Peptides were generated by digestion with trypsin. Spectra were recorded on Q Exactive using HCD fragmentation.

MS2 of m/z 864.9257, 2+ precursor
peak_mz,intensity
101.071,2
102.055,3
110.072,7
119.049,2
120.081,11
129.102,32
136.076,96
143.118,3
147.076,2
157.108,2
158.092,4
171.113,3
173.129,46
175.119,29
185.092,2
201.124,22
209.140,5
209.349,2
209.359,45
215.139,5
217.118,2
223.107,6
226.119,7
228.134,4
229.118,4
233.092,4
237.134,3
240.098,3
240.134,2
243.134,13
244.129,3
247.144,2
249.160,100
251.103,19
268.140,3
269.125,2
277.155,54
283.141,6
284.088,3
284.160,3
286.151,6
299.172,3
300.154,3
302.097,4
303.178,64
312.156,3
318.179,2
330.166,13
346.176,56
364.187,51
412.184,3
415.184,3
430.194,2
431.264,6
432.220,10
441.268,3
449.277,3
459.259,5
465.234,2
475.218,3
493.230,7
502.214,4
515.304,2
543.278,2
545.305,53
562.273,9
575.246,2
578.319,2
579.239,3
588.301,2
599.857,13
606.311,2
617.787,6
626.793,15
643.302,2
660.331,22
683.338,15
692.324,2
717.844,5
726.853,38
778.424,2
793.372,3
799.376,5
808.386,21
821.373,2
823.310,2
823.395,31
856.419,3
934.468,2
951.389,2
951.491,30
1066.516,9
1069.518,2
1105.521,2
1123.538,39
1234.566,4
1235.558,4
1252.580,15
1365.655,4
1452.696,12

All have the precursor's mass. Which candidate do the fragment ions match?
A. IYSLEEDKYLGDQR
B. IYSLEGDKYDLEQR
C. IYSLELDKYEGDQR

Option B. Series b and y, matched ions: 16 for A, 21 for B and 15 for C.

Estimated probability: 0.99
Annotated peaks: 175.12 y1+ | 303.18 y2+ | 432.22 y3+ | 545.31 y4+ | 660.33 y5+ | 823.40 y6+ | 951.49 y7+ | 1066.52 y8+ | 1123.54 y9+ | 562.27 y9++ | 1252.58 y10+ | 626.79 y10++ | 1365.66 y11+ | 683.34 y11++ | 1452.70 y12+ | 726.85 y12++ | 808.39 y13++ | 277.16 b2+ | 364.19 b3+ | 606.31 b5+ | 1069.52 b9+ | 157.11 y1-H2O+ | 158.09 y1-NH3+ | 286.15 y2-NH3+ | 643.30 y5-NH3+ | 934.47 y7-NH3+ | 1105.52 y9-H2O+ | 1234.57 y10-H2O+ | 1235.56 y10-NH3+ | 617.79 y10-H2O++ | 717.84 y12-H2O++ | 799.38 y13-H2O++ | 346.18 b3-H2O+ | 459.26 b4-H2O+ | 588.30 b5-H2O+ | 249.16 a2+ | 578.32 a5+ | 856.42 prec-NH3++ | 173.13 internal SL-CO | 201.12 internal SL | 215.14 internal LE-CO | 223.11 internal YS-CO | 229.12 internal DL | 233.09 internal YS-H2O | 243.13 internal LE | 244.13 internal DK | 251.10 internal YS | 284.09 internal EGD-H2O | 300.15 internal LEG | 302.10 internal EGD | 312.16 internal SLE-H2O | 330.17 internal SLE | 415.18 internal LEGD | 430.19 internal EGDK | 493.23 internal YSLE | 101.07 immonium Q | 102.06 immonium E | 136.08 immonium Y